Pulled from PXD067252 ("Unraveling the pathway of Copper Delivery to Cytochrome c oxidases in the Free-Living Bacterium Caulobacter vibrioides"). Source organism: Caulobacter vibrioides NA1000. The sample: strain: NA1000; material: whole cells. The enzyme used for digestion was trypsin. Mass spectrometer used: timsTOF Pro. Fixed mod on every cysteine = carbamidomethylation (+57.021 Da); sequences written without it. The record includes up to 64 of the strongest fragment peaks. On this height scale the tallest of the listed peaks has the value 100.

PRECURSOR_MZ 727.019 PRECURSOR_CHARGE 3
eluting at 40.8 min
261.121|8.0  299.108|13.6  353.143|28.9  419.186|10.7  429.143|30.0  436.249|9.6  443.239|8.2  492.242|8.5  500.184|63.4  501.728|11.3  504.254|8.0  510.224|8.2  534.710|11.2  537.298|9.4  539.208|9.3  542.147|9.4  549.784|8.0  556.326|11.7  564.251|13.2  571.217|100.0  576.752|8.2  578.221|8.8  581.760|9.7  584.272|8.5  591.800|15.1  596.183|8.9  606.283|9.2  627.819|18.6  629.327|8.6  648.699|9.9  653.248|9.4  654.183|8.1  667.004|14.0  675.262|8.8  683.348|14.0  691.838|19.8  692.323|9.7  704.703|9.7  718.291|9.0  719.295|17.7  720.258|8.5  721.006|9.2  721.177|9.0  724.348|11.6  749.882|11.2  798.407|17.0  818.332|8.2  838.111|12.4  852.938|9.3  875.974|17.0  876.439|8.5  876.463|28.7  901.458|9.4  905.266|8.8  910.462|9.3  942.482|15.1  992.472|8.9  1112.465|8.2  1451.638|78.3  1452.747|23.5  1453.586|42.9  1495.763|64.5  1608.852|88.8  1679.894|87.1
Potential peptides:
  [Glu->pyro-Glu]-EADMAALIEASLGAHGDRVDR - 40%
  something else - 60%
Neutral mass: 2178.035 Da
Assigned peaks: 591.80 y11++ | 691.84 y13++ | 1495.76 y14 | 1608.85 y15 | 1679.89 y16 | 875.97 y17++ | 429.14 b4 | 500.18 b5 | 571.22 b6 | 721.01 precursor-H2O+++